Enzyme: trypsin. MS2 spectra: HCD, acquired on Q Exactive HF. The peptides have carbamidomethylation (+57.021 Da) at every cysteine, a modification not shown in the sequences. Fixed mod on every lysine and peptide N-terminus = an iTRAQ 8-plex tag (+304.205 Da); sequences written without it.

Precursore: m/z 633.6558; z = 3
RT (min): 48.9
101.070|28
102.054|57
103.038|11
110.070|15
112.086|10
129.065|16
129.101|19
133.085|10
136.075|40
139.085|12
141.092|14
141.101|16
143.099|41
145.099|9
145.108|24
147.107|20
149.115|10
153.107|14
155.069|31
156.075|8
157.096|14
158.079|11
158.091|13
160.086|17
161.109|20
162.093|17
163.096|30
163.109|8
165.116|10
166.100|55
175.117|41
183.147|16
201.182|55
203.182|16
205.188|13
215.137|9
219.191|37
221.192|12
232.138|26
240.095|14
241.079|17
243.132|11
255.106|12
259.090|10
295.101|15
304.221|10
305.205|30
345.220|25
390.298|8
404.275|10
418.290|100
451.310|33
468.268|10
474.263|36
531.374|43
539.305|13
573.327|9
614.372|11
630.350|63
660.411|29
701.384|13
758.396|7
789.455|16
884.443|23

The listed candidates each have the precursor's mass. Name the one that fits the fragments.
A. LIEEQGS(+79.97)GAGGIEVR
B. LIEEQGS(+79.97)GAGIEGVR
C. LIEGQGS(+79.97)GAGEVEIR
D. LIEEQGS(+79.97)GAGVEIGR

The answer is LIEEQGS(+79.97)GAGVEIGR, option D. For the b and y ions, the match counts are 8 for A, 8 for B, 4 for C and 11 for D.

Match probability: 99%
Fragment matches: y1 175.117; y2 232.138; y3 345.220; y4 474.263; y5 573.327; y6 630.350; y7 701.384; y8 758.396; b1 418.290; b2 531.374; b3 660.411; b4 789.455; y1-NH3 158.091; y10-H3PO4 884.443; a1 390.298; Imm-Q 101.070; Imm-E 102.054; Imm-R-NH3 112.086